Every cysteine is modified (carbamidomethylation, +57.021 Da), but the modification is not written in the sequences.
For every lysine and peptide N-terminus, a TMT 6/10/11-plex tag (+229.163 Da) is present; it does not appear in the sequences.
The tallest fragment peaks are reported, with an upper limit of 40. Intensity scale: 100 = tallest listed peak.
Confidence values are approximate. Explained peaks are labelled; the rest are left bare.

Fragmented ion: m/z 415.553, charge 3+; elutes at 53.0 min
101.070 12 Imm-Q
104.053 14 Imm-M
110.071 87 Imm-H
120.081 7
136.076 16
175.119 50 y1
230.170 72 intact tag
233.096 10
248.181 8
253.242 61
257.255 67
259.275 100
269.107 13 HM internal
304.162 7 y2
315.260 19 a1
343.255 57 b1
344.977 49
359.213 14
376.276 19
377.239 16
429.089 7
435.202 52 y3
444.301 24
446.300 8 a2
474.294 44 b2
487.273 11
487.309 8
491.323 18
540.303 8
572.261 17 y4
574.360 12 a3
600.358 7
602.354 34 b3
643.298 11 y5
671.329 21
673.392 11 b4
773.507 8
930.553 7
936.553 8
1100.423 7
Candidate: IMQAHMER
Match probability: 99%
Modifications: only the fixed ones; Elemental formula: C49[13C]4H90N15[15N]O14S2; Calculated mass: 1243.6368 Da; Share of listed intensity explained: 51%; Species: Mytilus galloprovincialis; Measured neutral mass: 1243.637 Da; Order taken from the database: none

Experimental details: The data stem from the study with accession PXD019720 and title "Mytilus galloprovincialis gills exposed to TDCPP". The sample material stems from Mytilus galloprovincialis. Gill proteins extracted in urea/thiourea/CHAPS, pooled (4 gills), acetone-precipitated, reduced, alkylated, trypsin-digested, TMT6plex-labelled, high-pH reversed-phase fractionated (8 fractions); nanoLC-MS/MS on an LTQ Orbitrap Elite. Experimental condition: run type: fraction series; material: gills; mixed conditions: control, solvent control (acetone) and TDCPP 10 µg/L at 7 and 28 days; extract: high pH reversed-phase peptide fraction; fraction: fraction 5. Enzymatic digestion was performed using trypsin. The spectra were recorded on LTQ Orbitrap Elite.